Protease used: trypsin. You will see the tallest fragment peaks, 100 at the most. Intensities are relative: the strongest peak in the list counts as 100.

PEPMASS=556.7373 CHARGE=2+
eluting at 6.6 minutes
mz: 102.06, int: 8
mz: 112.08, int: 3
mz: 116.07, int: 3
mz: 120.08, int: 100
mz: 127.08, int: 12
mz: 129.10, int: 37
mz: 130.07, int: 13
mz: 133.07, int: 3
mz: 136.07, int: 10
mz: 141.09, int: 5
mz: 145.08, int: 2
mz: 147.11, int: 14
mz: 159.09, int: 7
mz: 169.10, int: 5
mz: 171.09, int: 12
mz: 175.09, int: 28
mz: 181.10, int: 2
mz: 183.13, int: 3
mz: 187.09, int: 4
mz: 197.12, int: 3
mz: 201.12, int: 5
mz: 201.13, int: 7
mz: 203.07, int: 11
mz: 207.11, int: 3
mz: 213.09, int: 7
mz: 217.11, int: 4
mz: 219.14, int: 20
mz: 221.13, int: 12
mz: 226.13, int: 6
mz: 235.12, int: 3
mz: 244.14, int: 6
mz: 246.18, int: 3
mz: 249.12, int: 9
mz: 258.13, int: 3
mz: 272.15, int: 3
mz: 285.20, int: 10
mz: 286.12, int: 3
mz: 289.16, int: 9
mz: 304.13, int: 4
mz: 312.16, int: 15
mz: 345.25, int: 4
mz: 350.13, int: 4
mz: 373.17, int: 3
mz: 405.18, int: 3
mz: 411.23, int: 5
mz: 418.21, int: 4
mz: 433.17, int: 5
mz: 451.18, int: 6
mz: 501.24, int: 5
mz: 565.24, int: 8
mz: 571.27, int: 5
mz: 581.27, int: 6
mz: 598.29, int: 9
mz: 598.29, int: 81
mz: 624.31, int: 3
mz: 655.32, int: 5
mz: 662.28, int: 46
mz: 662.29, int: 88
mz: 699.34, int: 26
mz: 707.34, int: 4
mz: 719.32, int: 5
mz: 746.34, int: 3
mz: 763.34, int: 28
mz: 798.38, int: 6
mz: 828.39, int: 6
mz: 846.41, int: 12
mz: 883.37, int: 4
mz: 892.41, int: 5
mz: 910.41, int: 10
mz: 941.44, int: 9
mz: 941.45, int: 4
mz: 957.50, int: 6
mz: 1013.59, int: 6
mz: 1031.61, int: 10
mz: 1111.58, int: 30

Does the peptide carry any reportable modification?
Yes. Mods: oxidation on M6.

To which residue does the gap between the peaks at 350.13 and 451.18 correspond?
A gap of 101.05 fits threonine (T), residue mass 101.05.

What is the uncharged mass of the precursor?
It is 1111.460 Da, since (m/z − 1.00728) × 2 gives that value.

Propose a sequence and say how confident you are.
DSFTPM[+15.9949]ENR
Probability correct: 99%
Not ruled out: -

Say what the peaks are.
102.06 [imm E], 120.08 [imm F], 203.07 [b(2)], 289.16 [y(2)], 350.13 [b(3)], 373.17 [y(6)-18^2+], 418.21 [y(3)], 433.17 [b(4)-18], 451.18 [b(4)], 501.24 [y(4)-64], 565.24 [y(4)], 598.29 [y(5)-64], 662.29 [y(5)], 699.34 [y(6)-64], 763.34 [y(6)], 846.41 [y(7)-64], 892.41 [y(7)-18], 910.41 [y(7)]

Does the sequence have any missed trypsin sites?
Zero.